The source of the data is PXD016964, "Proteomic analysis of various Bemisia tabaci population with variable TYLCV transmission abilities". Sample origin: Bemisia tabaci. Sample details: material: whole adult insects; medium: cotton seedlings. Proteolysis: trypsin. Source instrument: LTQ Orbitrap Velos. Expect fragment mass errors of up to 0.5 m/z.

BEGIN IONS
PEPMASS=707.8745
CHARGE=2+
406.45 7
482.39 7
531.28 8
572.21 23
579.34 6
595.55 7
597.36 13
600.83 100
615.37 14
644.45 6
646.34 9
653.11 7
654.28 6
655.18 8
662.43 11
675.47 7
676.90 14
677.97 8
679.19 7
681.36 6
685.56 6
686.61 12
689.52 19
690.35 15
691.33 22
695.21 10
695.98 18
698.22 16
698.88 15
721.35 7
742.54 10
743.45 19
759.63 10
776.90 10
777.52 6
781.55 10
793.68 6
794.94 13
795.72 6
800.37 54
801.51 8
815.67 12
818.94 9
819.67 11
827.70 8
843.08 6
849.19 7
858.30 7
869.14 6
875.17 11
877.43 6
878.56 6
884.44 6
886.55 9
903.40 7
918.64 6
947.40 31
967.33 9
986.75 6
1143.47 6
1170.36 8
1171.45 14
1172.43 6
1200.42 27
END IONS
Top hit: TIGPVFGPDWTPK (0.99)
PTMs: none
Molecular formula: C68H99N15O18
Error: +3.7 ppm
Matched intensity: 44%
Backbone bonds with an ion: 8 of 12
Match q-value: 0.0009
Protein match: Uncharacterized protein (BEMITA_LOCUS6518, A0A9P0AAE2)
Organism: Bemisia tabaci
Interpreted peaks: 531.28: y4, 646.34: y5, 743.45: y6, 800.37: y7, 947.40: y8, 572.21: y10^2, 1200.42: y11, 600.83: y11^2, 615.37: b6, 884.44: b9, 1171.45: b11, 597.36: b6-18, 698.88: p-18^2, 801.51: y7 M+1, 1172.43: b11 M+1